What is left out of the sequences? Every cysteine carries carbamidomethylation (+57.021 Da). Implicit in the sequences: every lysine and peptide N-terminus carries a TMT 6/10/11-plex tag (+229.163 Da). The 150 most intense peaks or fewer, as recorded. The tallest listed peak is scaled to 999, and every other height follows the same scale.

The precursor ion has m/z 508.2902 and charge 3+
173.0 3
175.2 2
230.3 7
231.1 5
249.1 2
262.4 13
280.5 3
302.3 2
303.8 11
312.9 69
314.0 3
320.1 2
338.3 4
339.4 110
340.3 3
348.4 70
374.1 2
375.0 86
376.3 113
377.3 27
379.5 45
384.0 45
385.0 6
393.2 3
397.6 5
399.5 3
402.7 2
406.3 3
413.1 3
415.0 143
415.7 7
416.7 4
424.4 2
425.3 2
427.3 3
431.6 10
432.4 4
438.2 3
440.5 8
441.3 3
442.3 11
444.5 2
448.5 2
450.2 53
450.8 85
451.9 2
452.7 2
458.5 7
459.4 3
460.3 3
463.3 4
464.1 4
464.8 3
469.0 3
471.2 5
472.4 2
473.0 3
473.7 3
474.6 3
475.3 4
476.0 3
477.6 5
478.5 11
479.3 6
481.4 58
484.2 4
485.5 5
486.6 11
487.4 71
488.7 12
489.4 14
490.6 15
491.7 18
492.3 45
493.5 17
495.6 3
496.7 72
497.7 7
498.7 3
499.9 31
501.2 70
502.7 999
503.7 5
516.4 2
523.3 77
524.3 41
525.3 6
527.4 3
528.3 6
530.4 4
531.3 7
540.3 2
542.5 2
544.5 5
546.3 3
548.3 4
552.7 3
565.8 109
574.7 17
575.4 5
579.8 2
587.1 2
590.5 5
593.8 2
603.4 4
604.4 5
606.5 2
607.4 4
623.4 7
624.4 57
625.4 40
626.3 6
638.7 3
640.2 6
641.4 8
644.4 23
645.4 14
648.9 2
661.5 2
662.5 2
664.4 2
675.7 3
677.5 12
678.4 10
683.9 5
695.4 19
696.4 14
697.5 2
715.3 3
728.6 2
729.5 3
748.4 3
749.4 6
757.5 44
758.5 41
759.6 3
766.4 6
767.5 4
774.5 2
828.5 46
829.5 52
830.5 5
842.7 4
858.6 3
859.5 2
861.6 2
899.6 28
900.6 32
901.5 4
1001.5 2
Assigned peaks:
- 376.3: y1+
- 523.3: y2+
- 624.4: y3+
- 312.9: y3++
- 348.4: y4++
- 384.0: y5++
- 496.7: y7++
- 644.4: b4+
- 757.5: b5+
- 379.5: b5++
- 828.5: b6+
- 415.0: b6++
- 899.6: b7+
- 450.2: b7++
- 339.4: y4-H2O++
- 375.0: y5-H2O++
- 565.8: b9-H2O++ or b9-NH3++
- 502.7: precursor-H2O+++
- 377.3: y1+ isotope
Candidate sequences:
* GDEILAATM(+15.99)K: 99%
Theoretical neutral mass: 1521.8478 Da
Precursor mass error: +0.6 ppm
Intensity explained: 65%
Bonds covered: 7 of 9
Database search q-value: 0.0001
Organism: Homo sapiens
Observed mass: 1521.849 Da

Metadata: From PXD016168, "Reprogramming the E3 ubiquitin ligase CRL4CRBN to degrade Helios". Sample source (organism): Homo sapiens. The proteins had been digested by trypsin. The peptide ions were fragmented by CID; the mass spectrometer was Orbitrap Fusion Lumos. Fragment m/z values are accurate only to about 0.5.